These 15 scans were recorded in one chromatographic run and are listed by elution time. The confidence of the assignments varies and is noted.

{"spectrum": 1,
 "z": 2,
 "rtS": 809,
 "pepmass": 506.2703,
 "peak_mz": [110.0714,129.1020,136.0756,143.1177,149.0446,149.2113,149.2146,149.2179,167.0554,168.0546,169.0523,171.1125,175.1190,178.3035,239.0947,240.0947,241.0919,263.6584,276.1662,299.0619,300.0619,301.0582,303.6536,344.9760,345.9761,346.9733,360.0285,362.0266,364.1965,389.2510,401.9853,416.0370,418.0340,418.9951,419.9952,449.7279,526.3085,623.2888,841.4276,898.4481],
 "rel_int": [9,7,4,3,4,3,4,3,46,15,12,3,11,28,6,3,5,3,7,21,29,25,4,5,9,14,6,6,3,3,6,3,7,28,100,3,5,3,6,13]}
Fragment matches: 898.4481 = y9; 175.1190 = y1; 110.0714 = H immonium; 276.1662 = y2; 841.4276 = y8; 526.3085 = y4; 171.1125 = b2; 389.2510 = y3; 143.1177 = a2; 623.2888 = b7; 449.7279 = y9++; 364.1965 = y6++
Peptide: LGGGSNHITR
Reliability: 90%

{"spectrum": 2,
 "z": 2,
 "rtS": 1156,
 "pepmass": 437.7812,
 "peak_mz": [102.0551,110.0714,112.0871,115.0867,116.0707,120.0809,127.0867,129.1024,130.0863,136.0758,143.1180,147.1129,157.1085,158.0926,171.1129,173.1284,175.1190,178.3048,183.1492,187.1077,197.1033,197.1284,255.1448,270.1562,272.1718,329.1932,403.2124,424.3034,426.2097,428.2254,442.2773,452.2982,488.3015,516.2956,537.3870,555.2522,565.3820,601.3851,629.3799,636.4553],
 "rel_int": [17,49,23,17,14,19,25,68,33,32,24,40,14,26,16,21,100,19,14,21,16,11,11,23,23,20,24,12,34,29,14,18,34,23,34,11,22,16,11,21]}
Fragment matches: 129.1024 = y1-H2O; 147.1129 = y1; 488.3015 = a4; 130.0863 = y1-NH3; 403.2124 = b3; 112.0871 = R-NH3 immonium; 516.2956 = b4; 565.3820 = b5-CH4SO; 452.2982 = b4-CH4SO; 601.3851 = a5; 629.3799 = b5
Peptide: RVM[+15.9949]LLVK
Reliability: 90%

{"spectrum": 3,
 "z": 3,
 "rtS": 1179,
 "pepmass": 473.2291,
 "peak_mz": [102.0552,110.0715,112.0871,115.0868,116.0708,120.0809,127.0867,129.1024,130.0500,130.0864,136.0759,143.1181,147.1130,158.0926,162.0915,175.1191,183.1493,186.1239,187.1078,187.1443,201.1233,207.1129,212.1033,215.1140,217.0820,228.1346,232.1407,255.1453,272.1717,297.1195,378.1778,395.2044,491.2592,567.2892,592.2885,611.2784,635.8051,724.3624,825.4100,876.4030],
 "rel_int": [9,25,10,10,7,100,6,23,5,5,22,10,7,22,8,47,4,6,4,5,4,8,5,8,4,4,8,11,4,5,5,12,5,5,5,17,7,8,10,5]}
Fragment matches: 120.0809 = F immonium; 175.1191 = y1; 136.0759 = Y immonium; 158.0926 = y1-NH3; 611.2784 = y5; 395.2044 = y3; 825.4100 = y7; 112.0871 = R-NH3 immonium; 102.0552 = E immonium; 207.1129 = a2; 232.1407 = y2; 215.1140 = y2-NH3; 724.3624 = y6; 635.8051 = y11++; 592.2885 = y10++; 491.2592 = y8++; 378.1778 = y3-NH3; 201.1233 = internal IS; 217.0820 = internal SE
Peptide: FSSDRTISEYGR
Reliability: 99%

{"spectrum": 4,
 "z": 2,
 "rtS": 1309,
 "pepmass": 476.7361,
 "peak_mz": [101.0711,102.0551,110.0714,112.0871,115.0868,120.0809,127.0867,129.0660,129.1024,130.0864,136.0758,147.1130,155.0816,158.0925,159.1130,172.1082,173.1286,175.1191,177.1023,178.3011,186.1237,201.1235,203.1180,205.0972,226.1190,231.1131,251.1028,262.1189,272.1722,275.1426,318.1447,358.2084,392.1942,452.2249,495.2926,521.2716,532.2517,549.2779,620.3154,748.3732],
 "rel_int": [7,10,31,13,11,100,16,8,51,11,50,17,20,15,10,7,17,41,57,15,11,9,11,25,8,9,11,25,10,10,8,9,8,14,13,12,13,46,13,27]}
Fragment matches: 120.0809 = F immonium; 177.1023 = a2; 136.0758 = Y immonium; 549.2779 = y5; 175.1191 = y1; 748.3732 = y8; 205.0972 = b2; 262.1189 = b3; 155.0816 = internal PG; 127.0867 = internal PG-CO; 158.0925 = y1-NH3; 452.2249 = y4; 532.2517 = y5-NH3; 112.0871 = R-NH3 immonium; 620.3154 = y6; 275.1426 = y5++; 318.1447 = internal PGY; 129.0660 = internal GA; 226.1190 = internal APG; 101.0711 = internal GA-CO
Peptide: GFGAAPGYGR
Reliability: 99%

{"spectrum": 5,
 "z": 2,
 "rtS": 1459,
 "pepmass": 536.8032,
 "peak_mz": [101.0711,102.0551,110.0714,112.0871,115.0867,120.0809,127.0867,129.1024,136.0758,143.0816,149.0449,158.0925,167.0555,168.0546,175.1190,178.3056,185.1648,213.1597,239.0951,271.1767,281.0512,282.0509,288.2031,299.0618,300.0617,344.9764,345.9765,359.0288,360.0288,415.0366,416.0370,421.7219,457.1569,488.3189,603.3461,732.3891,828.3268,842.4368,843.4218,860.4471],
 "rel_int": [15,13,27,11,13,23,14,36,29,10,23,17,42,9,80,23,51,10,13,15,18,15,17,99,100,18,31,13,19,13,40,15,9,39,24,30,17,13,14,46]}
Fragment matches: 175.1190 = y1; 185.1648 = a2; 860.4471 = y7; 488.3189 = y4; 732.3891 = y6; 603.3461 = y5; 288.2031 = y2; 158.0925 = y1-NH3; 271.1767 = y2-NH3; 101.0711 = Q immonium; 421.7219 = y7-H2O++; 843.4218 = y7-NH3; 842.4368 = y7-H2O; 102.0551 = E immonium; 112.0871 = R-NH3 immonium; 213.1597 = b2
Peptide: VIQEDTVIR
Reliability: 99%

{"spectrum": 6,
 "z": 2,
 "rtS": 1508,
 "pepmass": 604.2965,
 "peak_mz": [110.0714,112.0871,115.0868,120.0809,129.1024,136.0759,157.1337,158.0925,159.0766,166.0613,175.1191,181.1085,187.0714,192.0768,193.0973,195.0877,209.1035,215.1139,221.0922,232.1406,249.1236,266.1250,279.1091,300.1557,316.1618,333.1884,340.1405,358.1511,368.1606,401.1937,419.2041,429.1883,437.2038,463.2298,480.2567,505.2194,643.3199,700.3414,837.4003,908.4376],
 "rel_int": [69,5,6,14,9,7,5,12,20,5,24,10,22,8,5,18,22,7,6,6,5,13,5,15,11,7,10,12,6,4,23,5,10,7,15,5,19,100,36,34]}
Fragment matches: 700.3414 = y6; 110.0714 = H immonium; 837.4003 = y7; 908.4376 = y8; 175.1191 = y1; 419.2041 = y7++; 209.1035 = internal AH; 187.0714 = b2; 159.0766 = a2; 643.3199 = y5; 195.0877 = internal HG; 480.2567 = y4; 300.1557 = b3; 120.0809 = F immonium; 266.1250 = internal AHG; 158.0925 = y1-NH3; 358.1511 = internal HGY; 316.1618 = y3-NH3; 181.1085 = internal AH-CO; 463.2298 = y4-NH3; 215.1139 = y2-NH3; 136.0759 = Y immonium; 333.1884 = y3; 232.1406 = y2; 221.0922 = internal GY; 368.1606 = internal GYF; 505.2194 = internal HGYF; 249.1236 = internal FT; 193.0973 = internal GY-CO; 112.0871 = R-NH3 immonium; 429.1883 = internal AHGY
Peptide: DAIAHGYFTGR
Reliability: 99%

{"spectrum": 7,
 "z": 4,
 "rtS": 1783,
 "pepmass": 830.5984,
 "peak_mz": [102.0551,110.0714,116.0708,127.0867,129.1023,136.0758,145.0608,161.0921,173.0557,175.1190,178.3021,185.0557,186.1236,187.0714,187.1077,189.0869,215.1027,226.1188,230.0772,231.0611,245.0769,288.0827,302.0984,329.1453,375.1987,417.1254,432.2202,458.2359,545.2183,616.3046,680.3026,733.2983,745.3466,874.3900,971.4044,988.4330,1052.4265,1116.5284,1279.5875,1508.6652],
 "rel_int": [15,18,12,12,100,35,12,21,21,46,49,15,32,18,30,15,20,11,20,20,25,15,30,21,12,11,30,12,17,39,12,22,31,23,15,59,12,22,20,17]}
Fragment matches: 988.4330 = y9-CH4SO; 175.1190 = y1; 616.3046 = y6-CH4SO; 136.0758 = Y immonium; 745.3466 = y7-CH4SO; 874.3900 = y8-CH4SO; 733.2983 = b7; 1116.5284 = y10-CH4SO; 161.0921 = a2; 1279.5875 = y11-CH4SO; 1508.6652 = y13-CH4SO; 189.0869 = b2; 102.0551 = E immonium; 458.2359 = y4-CH4SO; 375.1987 = y3; 1052.4265 = y9; 680.3026 = y6
Peptide: TSGKEDDIGDDDGEDVVNDYKNEEGTM[+15.9949]AER
Reliability: 60%

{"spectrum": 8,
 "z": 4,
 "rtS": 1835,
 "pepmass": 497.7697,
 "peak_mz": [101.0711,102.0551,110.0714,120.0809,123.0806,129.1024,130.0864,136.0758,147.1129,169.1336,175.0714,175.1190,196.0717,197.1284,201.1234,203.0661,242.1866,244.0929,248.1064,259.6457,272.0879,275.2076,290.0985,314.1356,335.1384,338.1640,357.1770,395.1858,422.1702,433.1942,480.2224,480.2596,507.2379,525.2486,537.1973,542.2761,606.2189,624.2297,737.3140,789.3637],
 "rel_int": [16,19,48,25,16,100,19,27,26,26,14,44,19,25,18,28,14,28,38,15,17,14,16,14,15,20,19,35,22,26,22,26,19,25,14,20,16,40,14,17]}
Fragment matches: 129.1024 = y1-H2O; 110.0714 = H immonium; 395.1858 = b7++; 147.1129 = y1; 433.1942 = b4; 338.1640 = b6++; 102.0551 = E immonium; 357.1770 = internal IEN; 130.0864 = y1-NH3; 789.3637 = b7; 101.0711 = Q immonium; 275.2076 = y2
Peptide: HSHAIENLNVEIDQLKK
Reliability: 90%

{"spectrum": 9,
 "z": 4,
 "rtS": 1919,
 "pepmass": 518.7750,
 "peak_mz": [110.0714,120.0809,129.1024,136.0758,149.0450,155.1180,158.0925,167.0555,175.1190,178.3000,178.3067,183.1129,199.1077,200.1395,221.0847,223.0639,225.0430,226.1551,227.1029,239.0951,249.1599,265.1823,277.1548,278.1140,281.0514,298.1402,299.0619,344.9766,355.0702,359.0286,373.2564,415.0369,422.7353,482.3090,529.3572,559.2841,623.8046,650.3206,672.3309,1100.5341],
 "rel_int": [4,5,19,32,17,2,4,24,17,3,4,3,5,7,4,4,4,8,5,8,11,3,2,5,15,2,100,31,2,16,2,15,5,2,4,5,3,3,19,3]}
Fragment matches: 136.0758 = Y immonium; 672.3309 = y12++; 175.1190 = y1; 249.1599 = a2; 422.7353 = y7++; 559.2841 = y10++; 158.0925 = y1-NH3; 529.3572 = y4; 623.8046 = y11++; 1100.5341 = y10-NH3; 265.1823 = y4++; 277.1548 = b2; 373.2564 = y3; 298.1402 = internal PEA
Peptide: LYNLPKPEASDEADRVVR
Reliability: 90%

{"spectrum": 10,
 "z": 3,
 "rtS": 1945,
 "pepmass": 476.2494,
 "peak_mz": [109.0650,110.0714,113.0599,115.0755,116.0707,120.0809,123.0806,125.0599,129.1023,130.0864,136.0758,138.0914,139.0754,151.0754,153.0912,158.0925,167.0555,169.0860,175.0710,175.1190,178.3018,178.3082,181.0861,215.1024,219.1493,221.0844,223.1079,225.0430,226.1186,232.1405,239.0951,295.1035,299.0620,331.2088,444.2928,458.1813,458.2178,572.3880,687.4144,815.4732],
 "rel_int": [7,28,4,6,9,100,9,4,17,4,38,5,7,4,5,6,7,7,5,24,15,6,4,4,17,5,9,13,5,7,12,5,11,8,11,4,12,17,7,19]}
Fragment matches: 120.0809 = F immonium; 136.0758 = Y immonium; 175.1190 = y1; 815.4732 = y8; 219.1493 = a2; 572.3880 = y5; 444.2928 = y4; 331.2088 = y3; 687.4144 = y6; 232.1405 = y2; 158.0925 = y1-NH3; 215.1024 = internal VD
Peptide: FVDSYGADKLVGR
Reliability: 99%

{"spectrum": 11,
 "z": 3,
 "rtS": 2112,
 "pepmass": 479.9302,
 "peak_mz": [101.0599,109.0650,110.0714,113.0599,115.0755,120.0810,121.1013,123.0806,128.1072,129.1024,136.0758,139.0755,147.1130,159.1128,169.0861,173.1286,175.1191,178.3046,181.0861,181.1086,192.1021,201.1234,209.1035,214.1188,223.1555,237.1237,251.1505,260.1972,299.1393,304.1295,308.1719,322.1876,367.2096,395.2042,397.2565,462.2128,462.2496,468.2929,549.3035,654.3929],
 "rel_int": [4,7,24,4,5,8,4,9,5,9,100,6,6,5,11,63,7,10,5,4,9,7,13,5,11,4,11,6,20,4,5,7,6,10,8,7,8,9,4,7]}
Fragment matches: 136.0758 = Y immonium; 173.1286 = a2; 110.0714 = H immonium; 209.1035 = internal AH; 223.1555 = internal HI-CO; 251.1505 = internal HI; 395.2042 = internal SVAH; 468.2929 = y4; 129.1024 = y1-H2O; 397.2565 = y3; 654.3929 = y6; 201.1234 = b2; 322.1876 = internal AHI; 147.1130 = y1; 260.1972 = y2; 308.1719 = internal VAH; 181.1086 = internal AH-CO
Peptide: SLYYTGVSVAHIK
Reliability: 99%

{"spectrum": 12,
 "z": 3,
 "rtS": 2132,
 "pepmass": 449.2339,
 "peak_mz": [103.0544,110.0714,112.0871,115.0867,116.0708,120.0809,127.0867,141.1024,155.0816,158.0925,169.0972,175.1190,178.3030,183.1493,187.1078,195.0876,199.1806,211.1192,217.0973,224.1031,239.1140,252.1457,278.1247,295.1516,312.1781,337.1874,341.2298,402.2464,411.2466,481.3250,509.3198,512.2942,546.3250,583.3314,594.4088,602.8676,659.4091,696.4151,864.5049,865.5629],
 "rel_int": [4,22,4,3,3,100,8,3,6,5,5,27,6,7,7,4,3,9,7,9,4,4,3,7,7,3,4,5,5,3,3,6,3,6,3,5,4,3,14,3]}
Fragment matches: 120.0809 = F immonium; 175.1190 = y1; 110.0714 = H immonium; 211.1192 = internal TH-CO; 187.1078 = a2; 158.0925 = y1-NH3; 402.2464 = y3; 112.0871 = R-NH3 immonium; 195.0876 = internal HG; 239.1140 = internal TH
Peptide: DVTHGTFSVNLR
Reliability: 60%

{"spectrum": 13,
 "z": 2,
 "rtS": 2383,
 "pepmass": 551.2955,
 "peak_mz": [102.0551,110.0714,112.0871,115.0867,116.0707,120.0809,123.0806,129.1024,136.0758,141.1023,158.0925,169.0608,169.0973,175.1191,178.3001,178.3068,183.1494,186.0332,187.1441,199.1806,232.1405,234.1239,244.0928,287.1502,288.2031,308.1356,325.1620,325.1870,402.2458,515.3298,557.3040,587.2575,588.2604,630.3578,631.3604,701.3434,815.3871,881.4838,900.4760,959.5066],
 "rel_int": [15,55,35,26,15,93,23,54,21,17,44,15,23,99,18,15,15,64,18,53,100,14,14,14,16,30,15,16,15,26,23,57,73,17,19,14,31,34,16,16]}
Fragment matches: 175.1191 = y1; 120.0809 = F immonium; 587.2575 = b5; 158.0925 = y1-NH3; 112.0871 = R-NH3 immonium; 308.1356 = b3-NH3; 515.3298 = y4; 630.3578 = y5; 288.2031 = y2; 402.2458 = y3; 325.1620 = b3; 169.0608 = b2
Peptide: [-17.0265]-QGRFDINLR
Reliability: 99%

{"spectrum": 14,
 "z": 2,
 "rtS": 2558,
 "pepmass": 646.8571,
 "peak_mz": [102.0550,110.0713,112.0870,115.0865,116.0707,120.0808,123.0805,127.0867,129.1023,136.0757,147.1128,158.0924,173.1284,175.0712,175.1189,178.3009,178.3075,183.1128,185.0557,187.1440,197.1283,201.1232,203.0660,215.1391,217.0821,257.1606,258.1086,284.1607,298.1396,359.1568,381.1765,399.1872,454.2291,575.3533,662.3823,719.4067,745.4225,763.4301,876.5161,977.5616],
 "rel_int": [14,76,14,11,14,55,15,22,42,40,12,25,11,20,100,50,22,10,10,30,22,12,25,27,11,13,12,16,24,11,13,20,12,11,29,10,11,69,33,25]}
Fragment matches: 175.1189 = y1; 763.4301 = y7; 876.5161 = y8; 187.1440 = internal LT-CO; 662.3823 = y6; 215.1391 = internal LT; 203.0660 = b2; 158.0924 = y1-NH3; 977.5616 = y9; 298.1396 = b3-H2O; 197.1283 = internal LT-H2O; 399.1872 = b4-H2O; 175.0712 = a2; 112.0870 = R-NH3 immonium; 257.1606 = y2-NH3; 201.1232 = internal SL; 575.3533 = y5; 173.1284 = internal SL-CO; 745.4225 = y7-H2O; 185.0557 = b2-H2O; 183.1128 = internal SL-H2O
Peptide: DSLTITSSTLVR
Reliability: 99%

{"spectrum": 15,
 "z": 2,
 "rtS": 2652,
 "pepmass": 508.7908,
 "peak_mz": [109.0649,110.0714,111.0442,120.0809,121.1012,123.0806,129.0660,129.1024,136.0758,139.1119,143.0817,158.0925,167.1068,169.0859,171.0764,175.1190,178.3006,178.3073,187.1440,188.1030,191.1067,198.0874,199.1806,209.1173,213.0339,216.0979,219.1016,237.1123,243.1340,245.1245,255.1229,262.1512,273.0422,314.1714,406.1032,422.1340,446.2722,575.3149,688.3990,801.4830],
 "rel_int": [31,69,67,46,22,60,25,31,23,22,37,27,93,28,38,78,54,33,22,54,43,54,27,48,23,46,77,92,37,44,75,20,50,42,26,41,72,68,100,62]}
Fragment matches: 688.3990 = y6; 175.1190 = y1; 446.2722 = y4; 575.3149 = y5; 801.4830 = y7; 198.0874 = b2-H2O; 188.1030 = a2; 216.0979 = b2; 245.1245 = y2-NH3; 314.1714 = internal LEA; 158.0925 = y1-NH3; 262.1512 = y2
Peptide: NTLLEALSR
Reliability: 99%

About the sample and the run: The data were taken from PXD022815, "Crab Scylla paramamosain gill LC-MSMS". Sample source (organism): Scylla paramamosain. Protein digestion was performed with trypsin. The mass spectrometer used was Orbitrap Fusion Lumos, with HCD as the fragmentation method.